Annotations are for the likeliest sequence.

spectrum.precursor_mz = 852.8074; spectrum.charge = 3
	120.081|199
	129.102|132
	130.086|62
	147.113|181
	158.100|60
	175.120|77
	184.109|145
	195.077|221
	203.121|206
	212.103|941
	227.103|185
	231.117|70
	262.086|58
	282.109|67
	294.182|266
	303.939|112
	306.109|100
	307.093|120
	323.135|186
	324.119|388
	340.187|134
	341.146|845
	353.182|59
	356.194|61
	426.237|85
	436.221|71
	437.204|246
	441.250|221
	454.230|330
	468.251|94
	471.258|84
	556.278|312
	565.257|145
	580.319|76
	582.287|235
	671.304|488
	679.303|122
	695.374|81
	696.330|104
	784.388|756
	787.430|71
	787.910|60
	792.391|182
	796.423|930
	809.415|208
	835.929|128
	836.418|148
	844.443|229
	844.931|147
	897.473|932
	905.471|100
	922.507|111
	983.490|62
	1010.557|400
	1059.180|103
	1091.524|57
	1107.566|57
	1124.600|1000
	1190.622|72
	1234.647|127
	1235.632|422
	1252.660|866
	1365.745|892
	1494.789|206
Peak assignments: nothing assigned
Matches: no peptide assigned
Precursor neutral mass: 2555.400 Da

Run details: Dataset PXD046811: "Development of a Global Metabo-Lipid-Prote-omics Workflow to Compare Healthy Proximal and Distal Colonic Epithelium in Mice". The biological material was derived from Mus musculus. MTBE/MeOH/NH4Cl extraction; protein pellet lysed in urea, reduced, alkylated, trypsin digested, C18 desalted; nanoLC Q Exactive HF-X, DDA, positive mode. Experimental condition: genotype: wild type; health: healthy. The digesting enzyme was trypsin. Instrument: Q Exactive HF-X; fragmentation: HCD.